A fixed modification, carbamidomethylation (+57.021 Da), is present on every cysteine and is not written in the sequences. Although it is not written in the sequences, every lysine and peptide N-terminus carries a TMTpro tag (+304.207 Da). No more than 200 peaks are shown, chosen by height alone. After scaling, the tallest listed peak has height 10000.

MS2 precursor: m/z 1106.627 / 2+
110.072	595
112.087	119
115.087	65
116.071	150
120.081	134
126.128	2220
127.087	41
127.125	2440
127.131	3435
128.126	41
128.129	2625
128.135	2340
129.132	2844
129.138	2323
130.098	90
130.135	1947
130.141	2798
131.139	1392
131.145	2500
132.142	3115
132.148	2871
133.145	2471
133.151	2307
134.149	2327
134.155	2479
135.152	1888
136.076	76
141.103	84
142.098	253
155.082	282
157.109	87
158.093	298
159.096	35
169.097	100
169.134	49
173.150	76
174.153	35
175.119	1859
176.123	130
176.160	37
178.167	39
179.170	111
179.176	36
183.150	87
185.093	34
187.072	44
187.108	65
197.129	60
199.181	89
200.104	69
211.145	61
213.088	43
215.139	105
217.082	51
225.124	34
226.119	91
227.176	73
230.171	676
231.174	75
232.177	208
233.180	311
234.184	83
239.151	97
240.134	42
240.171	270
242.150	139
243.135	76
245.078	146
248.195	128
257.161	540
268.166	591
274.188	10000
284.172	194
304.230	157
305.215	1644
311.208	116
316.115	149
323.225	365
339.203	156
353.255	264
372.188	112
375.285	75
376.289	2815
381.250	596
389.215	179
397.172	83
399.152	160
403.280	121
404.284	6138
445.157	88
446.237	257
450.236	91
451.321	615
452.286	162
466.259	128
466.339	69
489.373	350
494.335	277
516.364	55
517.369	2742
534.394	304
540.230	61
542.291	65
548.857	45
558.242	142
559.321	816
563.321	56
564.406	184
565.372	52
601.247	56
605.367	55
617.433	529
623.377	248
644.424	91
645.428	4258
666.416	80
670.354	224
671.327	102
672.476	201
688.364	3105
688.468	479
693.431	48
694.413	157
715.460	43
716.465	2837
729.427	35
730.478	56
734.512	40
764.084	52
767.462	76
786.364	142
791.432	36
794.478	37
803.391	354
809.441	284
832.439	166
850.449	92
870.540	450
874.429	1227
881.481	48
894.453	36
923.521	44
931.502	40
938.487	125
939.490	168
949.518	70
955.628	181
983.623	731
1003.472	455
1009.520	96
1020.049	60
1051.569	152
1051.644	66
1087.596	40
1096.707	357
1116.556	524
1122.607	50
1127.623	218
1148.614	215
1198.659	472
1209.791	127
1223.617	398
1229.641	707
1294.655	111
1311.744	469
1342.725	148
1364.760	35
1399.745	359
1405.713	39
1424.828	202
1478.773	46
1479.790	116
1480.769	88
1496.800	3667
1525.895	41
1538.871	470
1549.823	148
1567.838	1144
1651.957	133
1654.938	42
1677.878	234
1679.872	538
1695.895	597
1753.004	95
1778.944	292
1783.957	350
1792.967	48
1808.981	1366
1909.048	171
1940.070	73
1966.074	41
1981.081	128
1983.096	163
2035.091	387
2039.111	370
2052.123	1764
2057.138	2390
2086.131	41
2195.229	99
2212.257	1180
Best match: VIQAPGIIIEADEIGDVR
Probability correct: 99%
Elemental formula: C92[13C]7H167N23[15N]2O31; Monoisotopic mass: 2211.2435 Da; Bonds covered: 17 of 17; Organism: Homo sapiens
Identified fragments:
y2: 274.188
b1: 404.284
b3: 645.428
y14: 1496.800
tag reporter: 127.131
tag reporter: 132.142
y6: 688.364
tag reporter: 132.148
tag reporter: 129.132
b4: 716.465
a1: 376.289
tag reporter: 130.141
b2: 517.369
tag reporter: 128.129
tag reporter: 131.145
tag reporter: 134.155
tag reporter: 133.145
tag reporter: 127.125
tag reporter: 128.135
tag reporter: 134.149
tag reporter: 129.138
tag reporter: 133.151
tag reporter: 126.128
tag reporter: 130.135
tag reporter: 135.152
y1: 175.119
cleaved tag: 305.215
tag reporter: 131.139
y17: 1808.981
y8: 874.429
prec: 2212.257
y15: 1567.838
y5: 559.321
b7: 983.623
y11: 1229.641
y16: 1695.895
internal-PGII: 381.250
internal-PGI: 268.166
y2-NH3: 257.161
a3: 617.433
y10: 1116.556
a4: 688.468
y9: 1003.472
b6: 870.540
y13: 1399.745
b8: 1096.707
y7: 803.391
a2: 489.373
y1-NH3: 158.093
internal-PG: 155.082
internal-PGIII: 494.335
y4: 446.237
internal-PGIIIE: 623.377
y16-H2O: 1677.878
y6-H2O: 670.354
a7: 955.628
y3: 389.215
internal-APGI: 339.203
internal-EAD: 316.115
y12: 1342.725
y15-H2O: 1549.823
internal-DE: 245.078
y7-NH3: 786.364
internal-IQ: 242.150
y1 isotope: 176.123
b9: 1209.791
imm(R-NH3): 112.087
y3-NH3: 372.188
internal-IE-CO: 215.139
internal-AP: 169.097
internal-APG: 226.119
internal-II-CO: 199.181
internal-EADE: 445.157
y1-H2O: 157.109
internal-AP-CO: 141.103
internal-IE: 243.135
internal-II: 227.176
internal-QA: 200.104
y5-NH3: 542.291
internal-DE-CO: 217.082
internal-AD: 187.072
tag reporter: 128.126
internal-PG-CO: 127.087
y1-NH3 isotope: 159.096
internal-IE-H2O: 225.124

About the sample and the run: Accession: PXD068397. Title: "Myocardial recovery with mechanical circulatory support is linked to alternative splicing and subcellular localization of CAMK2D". The biological material was derived from Homo sapiens. The protein sample was treated with trypsin for digestion. Measurements were performed with Q Exactive HF-X as the instrument. The software merged each recognised isotope cluster into one peak at charge 1.